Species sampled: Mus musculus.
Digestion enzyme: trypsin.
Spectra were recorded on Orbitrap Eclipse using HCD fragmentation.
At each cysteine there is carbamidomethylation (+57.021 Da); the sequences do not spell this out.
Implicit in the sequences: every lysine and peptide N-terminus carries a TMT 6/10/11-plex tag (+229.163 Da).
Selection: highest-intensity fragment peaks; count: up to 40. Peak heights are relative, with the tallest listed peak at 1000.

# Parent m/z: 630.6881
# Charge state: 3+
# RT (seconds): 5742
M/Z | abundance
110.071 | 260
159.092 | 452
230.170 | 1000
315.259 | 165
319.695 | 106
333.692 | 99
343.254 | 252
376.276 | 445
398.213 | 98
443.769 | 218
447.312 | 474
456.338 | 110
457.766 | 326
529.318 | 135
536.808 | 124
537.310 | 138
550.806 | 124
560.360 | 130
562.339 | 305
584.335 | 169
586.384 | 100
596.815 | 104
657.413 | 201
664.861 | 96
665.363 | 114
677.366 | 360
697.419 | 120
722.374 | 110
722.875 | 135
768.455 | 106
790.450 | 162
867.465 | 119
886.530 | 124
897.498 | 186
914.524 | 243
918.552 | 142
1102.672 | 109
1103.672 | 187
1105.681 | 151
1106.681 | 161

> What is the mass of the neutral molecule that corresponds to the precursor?
1889.042 Da [(m/z − 1.00728) × 3].

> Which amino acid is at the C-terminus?
The residue is lysine (K).

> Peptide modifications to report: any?
No, none.

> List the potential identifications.
#1 SRQLAEWLDDAK (0.99)

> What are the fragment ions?
159.092 W immonium, 230.170 whole tag, 376.276 y1, 447.312 y2, 457.766 b6++, 550.806 b7++, 562.339 y3, 584.335 b3-NH3, 664.861 b9++, 665.363 b9++ isotope, 677.366 y4, 697.419 b4-NH3, 722.374 b10++, 722.875 b10++ isotope, 768.455 b5-NH3, 790.450 y5, 886.530 a6, 897.498 b6-NH3, 914.524 b6

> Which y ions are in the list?
y1, y2, y3, y4 and y5.

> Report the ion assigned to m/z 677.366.
Ion y4 is the peak at m/z 677.366: the last 4 residues (DDAK), charge 1+.

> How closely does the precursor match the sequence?
The error is +0.6 ppm relative to the theoretical m/z of 630.6877.

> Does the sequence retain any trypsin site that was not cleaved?
Yes: after R2 (1 in all).